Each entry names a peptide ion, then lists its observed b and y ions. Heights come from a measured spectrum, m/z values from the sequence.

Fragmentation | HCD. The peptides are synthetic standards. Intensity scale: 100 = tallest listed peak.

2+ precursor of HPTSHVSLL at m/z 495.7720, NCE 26
(132.1019; 5) (y1)|(235.1190; 14) (b2)
(245.1860; 18) (y2)|(280.6324; 11) (b5^2+)
(330.1666; 27) (b6^2+)|(332.2180; 7) (y3)
(373.6826; 100) (b7^2+)|(423.1987; 4) (b4)
(427.2425; 21) (y8^2+)|(430.2247; 44) (b8^2+)
(431.2864; 2) (y4)|(560.2576; 23) (b5)
(568.3453; 2) (y5)|(655.3774; 1) (y6)
(659.3260; 25) (b6)|(746.3580; 14) (b7)
(756.4250; 5) (y7)|(853.4778; 33) (y8)
(859.4421; 3) (b8)

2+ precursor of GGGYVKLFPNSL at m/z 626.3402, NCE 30
(115.0502; 3) (b2)|(132.1019; 16) (y1)
(172.0717; 6) (b3)|(219.1339; 42) (y2)
(333.1768; 6) (y3)|(335.1350; 21) (b4)
(430.2296; 61) (y4)|(434.2034; 19) (b5)
(460.2554; 11) (b9^2+)|(560.7929; 6) (b11^2+)
(562.2984; 6) (b6)|(577.2980; 11) (y5)
(675.3824; 33) (b7)|(818.4771; 18) (y7)
(822.4509; 100) (b8)|(917.5455; 14) (y8)
(919.5036; 4) (b9)|(1033.5465; 17) (b10)
(1120.5786; 6) (b11)

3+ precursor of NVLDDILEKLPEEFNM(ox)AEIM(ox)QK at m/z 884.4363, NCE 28
(147.1128; 16) (y1)|(214.1186; 100) (b2)
(275.1714; 14) (y2)|(327.2027; 39) (b3)
(422.2068; 39) (y3)|(441.7066; 7) (y7^2+)
(442.2296; 13) (b4)|(498.7281; 7) (y8^2+)
(535.2908; 25) (y4)|(557.2566; 22) (b5)
(572.2623; 11) (y9^2+)|(664.3334; 25) (y5)
(670.3406; 22) (b6)|(735.3705; 37) (y6)
(749.8312; 45) (y12^2+)|(754.8958; 7) (b13^2+)
(783.4247; 9) (b7)|(806.3733; 13) (y13^2+)
(870.4208; 20) (y14^2+)|(882.4059; 11) (y7)
(912.4673; 13) (b8)|(934.9421; 47) (y15^2+)
(958.9691; 4) (b16^2+)|(991.4841; 54) (y16^2+)
(996.4489; 24) (y8)|(1040.5623; 11) (b9)
(1048.0261; 33) (y17^2+)|(1105.5396; 16) (y18^2+)
(1115.5510; 5) (b19^2+)|(1143.5173; 14) (y9)
(1153.6464; 33) (b10)|(1163.0531; 33) (y19^2+)
(1219.5951; 58) (y20^2+)|(1272.5599; 11) (y10)
(1379.7417; 4) (b12)|(1498.6553; 57) (y12)
(1508.7843; 5) (b13)|(1611.7393; 9) (y13)
(1868.8768; 5) (y15)

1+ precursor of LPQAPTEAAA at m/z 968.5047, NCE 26
(211.1441; 3) (b2)|(339.2027; 11) (b3)
(361.1718; 2) (y4)|(410.2398; 47) (b4)
(507.2926; 4) (b5)|(559.2722; 100) (y6)
(608.3402; 6) (b6)|(630.3093; 32) (y7)
(737.3828; 32) (b7)|(758.3679; 8) (y8)
(808.4199; 41) (b8)|(855.4207; 30) (y9)
(879.4570; 37) (b9)

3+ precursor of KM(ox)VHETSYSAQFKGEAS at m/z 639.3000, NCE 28
(106.0499; 47) (y1)|(177.0870; 27) (y2)
(276.1376; 5) (b2)|(321.1574; 8) (b5^2+)
(371.6812; 21) (b6^2+)|(383.6901; 11) (y7^2+)
(415.1973; 23) (b7^2+)|(462.7247; 8) (y9^2+)
(491.2460; 20) (y5)|(496.7289; 39) (b8^2+)
(512.2650; 14) (b4)|(540.2449; 42) (b9^2+)
(544.2563; 7) (y10^2+)|(575.7635; 25) (b10^2+)
(638.3144; 48) (y6)|(639.7928; 100) (b11^2+)
(713.3270; 15) (b12^2+)|(742.3552; 9) (b6)
(766.3730; 46) (y7)|(777.3745; 11) (b13^2+)
(829.3873; 21) (b7)|(837.4101; 41) (y8)
(870.4065; 31) (b15^2+)|(894.3989; 8) (y16^2+)
(905.9250; 47) (b16^2+)|(924.4421; 46) (y9)
(992.4506; 12) (b8)|(1087.5055; 10) (y10)

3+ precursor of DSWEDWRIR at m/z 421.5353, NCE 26
(175.1190; 5) (y1)|(203.0663; 10) (b2)
(288.2030; 2) (y2)|(315.6954; 62) (y4^2+)
(373.2088; 12) (y5^2+)|(437.7301; 63) (y6^2+)
(530.7698; 100) (y7^2+)|(574.2858; 15) (y8^2+)

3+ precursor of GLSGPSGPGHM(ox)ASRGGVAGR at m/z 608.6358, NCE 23
(171.1128; 21) (b2)|(258.1448; 6) (b3)
(315.1663; 12) (b4)|(415.7332; 6) (y9^2+)
(489.2509; 3) (y10^2+)|(499.2511; 3) (b6)
(556.2725; 6) (b7)|(557.7803; 6) (y11^2+)
(634.8174; 65) (y13^2+)|(663.3282; 50) (y14^2+)
(706.8442; 21) (y15^2+)|(755.3706; 100) (y16^2+)
(783.8813; 44) (y17^2+)|(827.3973; 74) (y18^2+)